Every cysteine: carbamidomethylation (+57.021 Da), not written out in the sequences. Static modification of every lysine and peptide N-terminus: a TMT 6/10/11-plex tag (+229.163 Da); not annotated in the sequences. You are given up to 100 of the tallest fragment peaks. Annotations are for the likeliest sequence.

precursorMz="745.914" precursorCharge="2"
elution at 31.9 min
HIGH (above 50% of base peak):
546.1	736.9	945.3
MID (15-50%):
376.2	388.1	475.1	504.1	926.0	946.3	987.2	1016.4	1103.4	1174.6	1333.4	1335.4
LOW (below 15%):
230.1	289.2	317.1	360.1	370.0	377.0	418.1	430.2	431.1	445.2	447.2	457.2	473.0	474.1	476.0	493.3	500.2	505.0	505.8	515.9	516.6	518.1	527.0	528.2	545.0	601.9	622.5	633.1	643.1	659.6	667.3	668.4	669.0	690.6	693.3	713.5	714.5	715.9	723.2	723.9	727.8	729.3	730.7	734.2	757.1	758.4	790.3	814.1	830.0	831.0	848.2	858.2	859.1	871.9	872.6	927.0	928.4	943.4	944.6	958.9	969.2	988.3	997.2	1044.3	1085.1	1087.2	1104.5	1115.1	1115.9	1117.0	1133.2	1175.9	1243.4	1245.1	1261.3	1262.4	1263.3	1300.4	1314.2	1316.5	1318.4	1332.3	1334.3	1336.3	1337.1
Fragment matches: {"a1": 289.2, "b1": 317.1, "a2": 360.1, "y1": 376.2, "y1 isotope": 377.0, "b2": 388.1, "y2-17": 430.2, "y2 or a3": 447.2, "b3-18": 457.2, "b3": 475.1, "b3 isotope": 476.0, "y3": 504.1, "y3 isotope": 505.0, "a4": 518.1, "b4-18": 528.2, "b4": 546.1, "y4": 633.1, "b5": 643.1, "a6": 729.3, "y5": 734.2, "precursor-18^2": 736.9, "b6": 757.1, "y6": 848.2, "b7": 858.2, "b7 isotope": 859.1, "y7": 945.3, "y7 isotope": 946.3, "b8-18": 969.2, "b8": 987.2, "b8 isotope": 988.3, "y8": 1016.4, "b9": 1044.3, "y9": 1103.4, "y9 isotope": 1104.5, "b10": 1115.1, "y10": 1174.6}
Match: SASAPNTEGAK (99%)
Formula: C57[13C]8H109N15[15N]2O22
Monoisotopic mass: 1489.8142 Da
Matched intensity: 69%
Bond coverage: 10 of 10
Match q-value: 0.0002
Protein: Neuron navigator 3 (Nav3, Q80TN7)
Protein positions: 1263-1273
Protein's organism: Mus musculus
Precursor neutral mass: 1489.813 Da

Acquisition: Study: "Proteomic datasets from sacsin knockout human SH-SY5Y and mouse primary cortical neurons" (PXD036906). In terms of species, the sample is from Mus musculus. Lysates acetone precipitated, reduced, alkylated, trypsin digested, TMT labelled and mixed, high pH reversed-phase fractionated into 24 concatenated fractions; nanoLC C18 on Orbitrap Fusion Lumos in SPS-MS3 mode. Protease used: trypsin. Spectra were acquired by CID fragmentation. The fragment scans are low resolution (about ±0.5 m/z).